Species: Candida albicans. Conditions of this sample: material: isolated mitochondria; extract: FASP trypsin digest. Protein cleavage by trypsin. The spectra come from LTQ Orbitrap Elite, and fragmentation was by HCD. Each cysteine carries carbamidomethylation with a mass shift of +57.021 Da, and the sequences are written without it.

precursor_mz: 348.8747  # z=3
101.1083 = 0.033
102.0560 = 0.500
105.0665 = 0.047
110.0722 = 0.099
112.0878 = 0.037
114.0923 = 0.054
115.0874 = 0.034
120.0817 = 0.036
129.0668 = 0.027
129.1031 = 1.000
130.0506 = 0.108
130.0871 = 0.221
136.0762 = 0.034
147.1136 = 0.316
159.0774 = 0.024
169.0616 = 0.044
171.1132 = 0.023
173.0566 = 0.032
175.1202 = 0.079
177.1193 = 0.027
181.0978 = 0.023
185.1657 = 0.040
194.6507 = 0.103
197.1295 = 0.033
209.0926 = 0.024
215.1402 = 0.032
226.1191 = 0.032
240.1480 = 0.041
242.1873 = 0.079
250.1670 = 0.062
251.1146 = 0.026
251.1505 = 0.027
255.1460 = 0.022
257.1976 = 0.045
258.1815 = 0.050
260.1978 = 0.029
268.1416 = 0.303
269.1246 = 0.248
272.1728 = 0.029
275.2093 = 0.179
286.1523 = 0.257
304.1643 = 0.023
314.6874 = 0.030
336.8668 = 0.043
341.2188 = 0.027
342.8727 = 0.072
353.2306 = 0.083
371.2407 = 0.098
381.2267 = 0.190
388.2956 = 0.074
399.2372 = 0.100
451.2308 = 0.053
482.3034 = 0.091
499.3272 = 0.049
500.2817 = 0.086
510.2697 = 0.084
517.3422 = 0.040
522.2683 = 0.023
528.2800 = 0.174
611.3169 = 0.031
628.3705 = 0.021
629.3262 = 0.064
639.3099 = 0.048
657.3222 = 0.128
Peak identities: 147.1136 [y1+ +K], 275.2093 [y2+ +K], 388.2956 [y3+ +L], 194.6507 [y3++], 517.3422 [y4+ +E], 286.1523 [b2+ +ER], 399.2372 [b3+ +L], 528.2800 [b4+ +E], 657.3222 [b5+ +E], 129.1031 [y1-H2O+], 130.0871 [y1-NH3+], 257.1976 [y2-H2O+], 258.1815 [y2-NH3+], 499.3272 [y4-H2O+], 250.1670 [y4-H2O++], 628.3705 [y5-H2O+], 314.6874 [y5-H2O++], 268.1416 [b2-H2O+], 269.1246 [b2-NH3+], 381.2267 [b3-H2O+], 510.2697 [b4-H2O+], 639.3099 [b5-H2O+], 102.0560 [a1+], 371.2407 [a3+], 500.2817 [a4+], 629.3262 [a5+], 342.8727 [prec-H2O+++], 242.1873 [int LK], 101.1083 [immonium K], 112.0878 [immonium R-NH3]
Plausible peptides: {"ERLEELKK": "99%"}
Mods: none
Precursor mass error: +4.5 ppm
Share of listed intensity explained: 77%
Cleavages seen: 6 of 7
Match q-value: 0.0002
Species: Candida albicans